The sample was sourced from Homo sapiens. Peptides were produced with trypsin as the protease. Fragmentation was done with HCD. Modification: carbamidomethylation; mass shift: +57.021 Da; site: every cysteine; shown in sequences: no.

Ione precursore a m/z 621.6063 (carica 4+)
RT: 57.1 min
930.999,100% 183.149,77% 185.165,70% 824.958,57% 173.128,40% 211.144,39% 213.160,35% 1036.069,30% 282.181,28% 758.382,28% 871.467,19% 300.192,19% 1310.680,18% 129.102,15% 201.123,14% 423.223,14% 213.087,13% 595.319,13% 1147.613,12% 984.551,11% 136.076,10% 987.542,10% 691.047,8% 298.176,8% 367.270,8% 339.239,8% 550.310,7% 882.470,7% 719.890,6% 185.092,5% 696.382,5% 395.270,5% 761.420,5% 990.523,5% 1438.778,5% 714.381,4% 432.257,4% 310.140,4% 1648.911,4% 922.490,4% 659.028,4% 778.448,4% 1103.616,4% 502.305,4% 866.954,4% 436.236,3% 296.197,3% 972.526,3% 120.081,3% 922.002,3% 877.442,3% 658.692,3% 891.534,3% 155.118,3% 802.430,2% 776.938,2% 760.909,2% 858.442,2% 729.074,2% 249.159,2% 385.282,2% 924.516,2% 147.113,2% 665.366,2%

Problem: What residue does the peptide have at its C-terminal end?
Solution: Lysine, i.e. K.

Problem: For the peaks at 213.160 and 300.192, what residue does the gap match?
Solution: For a gap of 87.032, the match is serine (S), with residue mass 87.032.

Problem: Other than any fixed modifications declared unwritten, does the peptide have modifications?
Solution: Modifications to report: none.

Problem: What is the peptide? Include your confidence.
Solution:
1) VLSLPLPDPLKYYLLYYREK, probability 0.99

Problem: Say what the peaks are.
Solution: 129.102 = y1-H2O+ | 136.076 = imm. Y | 147.113 = y1+ | 173.128 = int LS-CO | 183.149 = int LP-CO | 185.092 = int PD-CO | 185.165 = a2+ | 201.123 = int LS | 211.144 = int LP | 213.087 = int PD | 213.160 = b2+ | 282.181 = b3-H2O+ | 298.176 = int SLP | 300.192 = b3+ | 310.140 = int PDP | 339.239 = int PLK | 423.223 = int PLPD | 432.257 = y3+ | 436.236 = y6++ | 502.305 = int PLKY | 550.310 = y12+++ | 595.319 = y4+ | 658.692 = y15+++ | 659.028 = y15+++ 13C | 665.366 = int PLKYY | 691.047 = y16+++ | 714.381 = int PDPLKY | 719.890 = y10++ | 758.382 = y5+ | 778.448 = int PLKYYL | 824.958 = y12++ | 871.467 = y6+ | 882.470 = y13++ | 922.490 = y14-NH3++ | 930.999 = y14++ | 984.551 = y7+ | 987.542 = y15++ | 1036.069 = y16++ | 1147.613 = y8+ | 1310.680 = y9+ | 1438.778 = y10+ | 1648.911 = y12+

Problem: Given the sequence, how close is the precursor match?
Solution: Theoretical m/z = 621.6042, thus error = +3.4 ppm.

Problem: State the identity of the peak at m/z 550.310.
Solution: It is y12+++ at m/z 550.310: the last 12 residues (PLKYYLLYYREK), charge 3+.